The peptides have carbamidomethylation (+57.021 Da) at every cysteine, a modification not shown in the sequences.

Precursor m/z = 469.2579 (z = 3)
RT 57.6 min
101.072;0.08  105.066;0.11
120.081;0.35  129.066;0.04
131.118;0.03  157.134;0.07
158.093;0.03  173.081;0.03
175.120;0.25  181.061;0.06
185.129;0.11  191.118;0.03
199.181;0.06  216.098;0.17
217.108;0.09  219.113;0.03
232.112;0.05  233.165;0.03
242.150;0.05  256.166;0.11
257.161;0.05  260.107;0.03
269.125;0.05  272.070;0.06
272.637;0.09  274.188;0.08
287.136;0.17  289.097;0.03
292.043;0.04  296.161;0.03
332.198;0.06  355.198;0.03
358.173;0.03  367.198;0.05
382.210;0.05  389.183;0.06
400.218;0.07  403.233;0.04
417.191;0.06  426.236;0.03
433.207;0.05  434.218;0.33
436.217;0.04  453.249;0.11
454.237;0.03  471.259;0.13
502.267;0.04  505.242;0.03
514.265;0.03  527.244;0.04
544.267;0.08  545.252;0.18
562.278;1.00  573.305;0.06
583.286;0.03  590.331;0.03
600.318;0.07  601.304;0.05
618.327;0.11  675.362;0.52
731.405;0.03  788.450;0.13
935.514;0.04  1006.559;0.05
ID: SQALAFLIQCVR
P(correct): 0.99
Elemental formula: C62H104N18O17S | Error: -2.0 ppm | Intensity explained: 80% | Backbone bonds with an ion: 10 of 11 | Measured neutral mass: 1404.752 Da | Residues whose order the peaks leave open: S1-Q2
Peak annotations: {"175.120": "y1", "274.188": "y2", "434.218": "y3", "562.278": "y4", "675.362": "y5", "788.450": "y6", "935.514": "y7", "1006.559": "y8", "216.098": "b2", "287.136": "b3", "400.218": "b4", "471.259": "b5", "618.327": "b6", "731.405": "b7", "158.093": "y1-NH3", "257.161": "y2-NH3", "417.191": "y3-NH3", "544.267": "y4-H2O", "545.252": "y4-NH3", "269.125": "b3-H2O", "382.210": "b4-H2O", "453.249": "b5-H2O", "600.318": "b6-H2O", "601.304": "b6-NH3", "590.331": "a6", "157.134": "internal-AL-CO", "185.129": "internal-AL", "191.118": "internal-AF-CO", "219.113": "internal-AF", "232.112": "internal-CV-CO", "242.150": "internal-IQ", "256.166": "internal-ALA", "260.107": "internal-CV", "289.097": "internal-QC", "332.198": "internal-LAF", "403.233": "internal-ALAF", "101.072": "Imm-Q", "120.081": "Imm-F"}

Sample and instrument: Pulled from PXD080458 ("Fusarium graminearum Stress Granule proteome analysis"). This one is from Fusarium graminearum. Recorded for this sample: extract: stress granule-enriched fraction. The peptides come from proteins digested with trypsin. Recorded on Q Exactive.